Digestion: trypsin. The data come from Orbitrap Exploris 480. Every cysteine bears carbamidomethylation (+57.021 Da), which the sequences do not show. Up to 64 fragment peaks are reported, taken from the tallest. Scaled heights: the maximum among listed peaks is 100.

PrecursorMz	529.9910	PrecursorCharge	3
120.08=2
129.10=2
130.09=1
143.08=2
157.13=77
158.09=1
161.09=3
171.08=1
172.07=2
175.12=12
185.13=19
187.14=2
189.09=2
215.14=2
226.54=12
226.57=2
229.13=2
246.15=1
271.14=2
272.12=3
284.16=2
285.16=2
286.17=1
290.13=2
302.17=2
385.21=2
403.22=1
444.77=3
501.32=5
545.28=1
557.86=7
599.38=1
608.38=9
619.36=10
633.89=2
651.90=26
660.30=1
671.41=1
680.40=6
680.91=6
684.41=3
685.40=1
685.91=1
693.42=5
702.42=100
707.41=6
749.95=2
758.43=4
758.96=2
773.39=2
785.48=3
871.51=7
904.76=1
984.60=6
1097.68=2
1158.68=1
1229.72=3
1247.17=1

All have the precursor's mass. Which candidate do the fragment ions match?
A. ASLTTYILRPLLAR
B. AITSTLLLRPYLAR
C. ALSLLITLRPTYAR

AITSTLLLRPYLAR, labeled B.

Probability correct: 99%
Peak annotations: [(157.13, "a2"), (158.09, "y1-NH3"), (161.09, "TS-CO internal"), (171.08, "TS-H2O internal"), (175.12, "y1"), (185.13, "b2"), (187.14, "IT-CO internal"), (189.09, "TS internal"), (215.14, "IT internal"), (229.13, "y2-NH3"), (246.15, "y2"), (272.12, "TST-H2O internal"), (284.16, "ITS-H2O internal"), (286.17, "b3"), (290.13, "TST internal"), (302.17, "ITS internal"), (403.22, "ITST internal"), (444.77, "y7²⁺"), (501.32, "y8²⁺"), (557.86, "y9²⁺"), (599.38, "y10-H2O²⁺"), (608.38, "y10²⁺"), (619.36, "y5"), (651.90, "y11²⁺"), (693.42, "y12-H2O²⁺"), (702.42, "y12²⁺"), (707.41, "b13²⁺"), (749.95, "y13-H2O²⁺"), (758.43, "y6-NH3"), (758.96, "y13²⁺"), (871.51, "y7-NH3"), (984.60, "y8-NH3"), (1097.68, "y9-NH3"), (1229.72, "b11")]